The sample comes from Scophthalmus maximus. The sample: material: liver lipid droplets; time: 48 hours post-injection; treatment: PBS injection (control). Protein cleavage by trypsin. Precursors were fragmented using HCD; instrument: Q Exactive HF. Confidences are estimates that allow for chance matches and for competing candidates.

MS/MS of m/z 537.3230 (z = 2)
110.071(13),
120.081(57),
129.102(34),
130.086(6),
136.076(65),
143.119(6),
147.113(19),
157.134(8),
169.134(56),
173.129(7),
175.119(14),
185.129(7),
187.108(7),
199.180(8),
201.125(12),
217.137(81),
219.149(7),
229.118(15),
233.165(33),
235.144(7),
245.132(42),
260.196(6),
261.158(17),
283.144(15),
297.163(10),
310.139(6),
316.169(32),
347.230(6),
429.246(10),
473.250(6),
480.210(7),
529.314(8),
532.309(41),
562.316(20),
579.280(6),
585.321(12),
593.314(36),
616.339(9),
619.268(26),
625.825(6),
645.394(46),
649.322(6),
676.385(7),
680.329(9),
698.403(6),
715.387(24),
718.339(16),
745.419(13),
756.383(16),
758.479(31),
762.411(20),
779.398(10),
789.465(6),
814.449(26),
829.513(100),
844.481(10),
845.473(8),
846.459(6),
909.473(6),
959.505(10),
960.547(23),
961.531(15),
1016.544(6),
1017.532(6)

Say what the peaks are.
129.10: y1-H2O, 130.09: y1-NH3, 147.11: y1, 217.14: a2, 245.13: b2, 260.20: y2, 316.17: b3, 347.23: y3, 532.31: y5, 645.39: y6, 758.48: y7, 814.45: b8, 829.51: y8, 960.55: y9

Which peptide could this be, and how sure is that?
LMALLGQSLK
Confidence: 0.99
Runners-up: n/a

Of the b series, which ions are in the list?
b2, b3 and b8.